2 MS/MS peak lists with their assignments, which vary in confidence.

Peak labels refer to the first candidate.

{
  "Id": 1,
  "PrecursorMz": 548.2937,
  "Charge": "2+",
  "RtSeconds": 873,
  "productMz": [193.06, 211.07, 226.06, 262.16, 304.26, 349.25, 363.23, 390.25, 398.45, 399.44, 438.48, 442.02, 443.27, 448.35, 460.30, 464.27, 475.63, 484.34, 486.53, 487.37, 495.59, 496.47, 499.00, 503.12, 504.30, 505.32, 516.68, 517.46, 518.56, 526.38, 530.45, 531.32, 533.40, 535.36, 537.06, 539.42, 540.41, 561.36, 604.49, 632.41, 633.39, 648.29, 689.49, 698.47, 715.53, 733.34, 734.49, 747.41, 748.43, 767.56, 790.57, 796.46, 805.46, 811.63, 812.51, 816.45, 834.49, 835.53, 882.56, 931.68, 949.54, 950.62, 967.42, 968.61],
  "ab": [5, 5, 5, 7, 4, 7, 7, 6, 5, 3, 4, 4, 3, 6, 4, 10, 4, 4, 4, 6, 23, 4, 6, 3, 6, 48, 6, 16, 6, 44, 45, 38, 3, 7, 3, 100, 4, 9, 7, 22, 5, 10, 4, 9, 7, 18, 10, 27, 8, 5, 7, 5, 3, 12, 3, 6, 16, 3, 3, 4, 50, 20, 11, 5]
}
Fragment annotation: y2 = 262.16, y3 = 363.23, y4 = 464.27, y5 = 535.36, y6 = 698.47, y7 = 811.63, y8 = 967.42, y8 2+ = 484.34, b4 = 561.36, b5 = 632.41, b6 = 733.34, b7 = 834.49, b8 = 949.54, b7-H2O = 816.45, a4 = 533.40, precursor-H2O 2+ = 539.42, b5 isotope = 633.39, b6 isotope = 734.49, y7 isotope = 812.51, b7 isotope = 835.53, b8 isotope = 950.62, y8 isotope = 968.61
Possible identities:
* (+57.02)-ARIYATTDK [65%]

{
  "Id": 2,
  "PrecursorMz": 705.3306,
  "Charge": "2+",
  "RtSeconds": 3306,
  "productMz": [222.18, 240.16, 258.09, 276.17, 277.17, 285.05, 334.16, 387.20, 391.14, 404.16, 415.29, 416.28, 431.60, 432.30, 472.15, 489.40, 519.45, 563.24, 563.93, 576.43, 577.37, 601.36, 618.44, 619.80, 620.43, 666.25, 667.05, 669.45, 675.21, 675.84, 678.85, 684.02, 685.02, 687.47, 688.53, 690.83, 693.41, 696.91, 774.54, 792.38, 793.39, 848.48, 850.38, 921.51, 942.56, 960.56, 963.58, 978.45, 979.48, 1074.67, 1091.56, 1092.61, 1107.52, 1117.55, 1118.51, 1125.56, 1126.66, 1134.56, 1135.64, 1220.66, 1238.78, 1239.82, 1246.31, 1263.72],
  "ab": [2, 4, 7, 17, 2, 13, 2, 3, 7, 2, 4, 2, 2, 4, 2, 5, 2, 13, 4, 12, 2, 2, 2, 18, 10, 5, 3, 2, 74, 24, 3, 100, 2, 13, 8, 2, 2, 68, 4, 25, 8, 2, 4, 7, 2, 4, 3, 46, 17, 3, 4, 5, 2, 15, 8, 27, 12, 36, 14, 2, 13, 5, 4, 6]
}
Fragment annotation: y2 = 276.17, y3 = 391.14, y4 = 519.45, y5 = 576.43, y7 = 792.38, y8 = 921.51, y9 = 978.45, y10 = 1125.56, y10 2+ = 563.24, y11 = 1238.78, y11 2+ = 619.80, b2 = 285.05, b3 = 432.30, b4 = 489.40, b5 = 618.44, b10 = 1134.56, b11 = 1263.72, y2-H2O = 258.09, y9-H2O = 960.56, y10-H2O = 1107.52, y11-H2O = 1220.66, b3-NH3 = 415.29, b5-NH3 = 601.36, b10-NH3 = 1117.55, a3 = 404.16, b6-H2O or y6-H2O = 687.47, y5 isotope = 577.37, y7 isotope = 793.39, y9 isotope = 979.48, b10-NH3 isotope = 1118.51, y10 isotope = 1126.66, b10 isotope = 1135.64, y11 isotope = 1239.82
Possible identities:
* (+43.01)-QLFGESEGKDEK [90%]
Modifications: carbamylation on the N-terminus
Molecular formula: C59H92N16O24
Precursor mass error: -0.3 ppm
From protein: Glucose-6-phosphate isomerase (pgi, P80860)

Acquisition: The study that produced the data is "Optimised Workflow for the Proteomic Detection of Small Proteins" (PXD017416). Organism: Bacillus subtilis subsp. subtilis str. 168. Proteins were subjected to digestion with trypsin. Fragmentation by CID. Expect fragment mass errors of up to 0.5 m/z.